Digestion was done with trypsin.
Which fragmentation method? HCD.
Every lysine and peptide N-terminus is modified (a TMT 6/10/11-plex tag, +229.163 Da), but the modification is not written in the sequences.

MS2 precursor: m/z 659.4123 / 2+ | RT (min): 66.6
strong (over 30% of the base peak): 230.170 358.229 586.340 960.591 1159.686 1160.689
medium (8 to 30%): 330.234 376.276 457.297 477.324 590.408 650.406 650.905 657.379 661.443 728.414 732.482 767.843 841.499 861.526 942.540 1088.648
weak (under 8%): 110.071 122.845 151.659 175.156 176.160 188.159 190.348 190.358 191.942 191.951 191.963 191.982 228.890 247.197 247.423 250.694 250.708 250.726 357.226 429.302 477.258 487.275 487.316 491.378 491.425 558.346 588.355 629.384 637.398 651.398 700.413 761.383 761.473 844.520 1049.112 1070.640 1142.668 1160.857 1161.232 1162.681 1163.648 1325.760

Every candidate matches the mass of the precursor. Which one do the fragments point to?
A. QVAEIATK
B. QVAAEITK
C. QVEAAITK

C, that is, QVEAAITK.

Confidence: almost certain, 99%
Fragment ions: 230.170 whole tag, 330.234 a1, 358.229 b1, 376.276 y1, 429.302 a2, 457.297 b2, 477.324 y2, 558.346 a3, 586.340 b3, 590.408 y3, 629.384 a4, 650.406 p-H2O²⁺, 650.905 p-H2O²⁺ 13C, 657.379 b4, 661.443 y4, 728.414 b5, 732.482 y5, 841.499 b6, 861.526 y6, 942.540 b7, 960.591 y7